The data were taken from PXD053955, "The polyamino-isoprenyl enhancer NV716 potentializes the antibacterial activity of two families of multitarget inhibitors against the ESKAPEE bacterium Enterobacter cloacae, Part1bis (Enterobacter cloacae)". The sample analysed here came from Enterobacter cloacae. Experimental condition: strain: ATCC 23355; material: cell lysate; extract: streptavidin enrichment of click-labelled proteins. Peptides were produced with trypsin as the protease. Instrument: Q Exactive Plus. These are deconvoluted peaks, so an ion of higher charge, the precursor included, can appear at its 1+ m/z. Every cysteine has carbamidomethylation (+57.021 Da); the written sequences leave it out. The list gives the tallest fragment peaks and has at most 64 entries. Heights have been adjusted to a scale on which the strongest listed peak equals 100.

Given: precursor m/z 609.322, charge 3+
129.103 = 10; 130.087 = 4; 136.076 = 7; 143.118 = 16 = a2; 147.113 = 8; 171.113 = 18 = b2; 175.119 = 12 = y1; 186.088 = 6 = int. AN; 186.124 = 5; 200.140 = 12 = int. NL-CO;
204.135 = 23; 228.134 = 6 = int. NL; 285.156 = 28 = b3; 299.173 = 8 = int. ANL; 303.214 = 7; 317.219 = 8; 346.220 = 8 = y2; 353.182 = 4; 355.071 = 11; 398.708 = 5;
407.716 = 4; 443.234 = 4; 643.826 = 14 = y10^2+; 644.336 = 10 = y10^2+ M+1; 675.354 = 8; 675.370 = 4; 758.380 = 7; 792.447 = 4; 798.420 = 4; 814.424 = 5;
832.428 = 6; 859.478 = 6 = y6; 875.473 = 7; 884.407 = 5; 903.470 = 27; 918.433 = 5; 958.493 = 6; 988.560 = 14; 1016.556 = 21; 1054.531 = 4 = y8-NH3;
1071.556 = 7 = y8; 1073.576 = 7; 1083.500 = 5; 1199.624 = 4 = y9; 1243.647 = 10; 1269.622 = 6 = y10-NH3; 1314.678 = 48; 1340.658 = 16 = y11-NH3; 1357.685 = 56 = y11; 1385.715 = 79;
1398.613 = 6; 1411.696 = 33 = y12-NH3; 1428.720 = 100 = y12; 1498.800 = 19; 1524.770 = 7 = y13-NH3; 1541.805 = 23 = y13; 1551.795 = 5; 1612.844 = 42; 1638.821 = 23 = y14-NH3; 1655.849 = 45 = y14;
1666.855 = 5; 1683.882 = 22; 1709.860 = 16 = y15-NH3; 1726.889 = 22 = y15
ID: VANLAASQPDREVEK[Carbamyl]R 80%; or another sequence or form 20%
Measured neutral mass: 1824.944 Da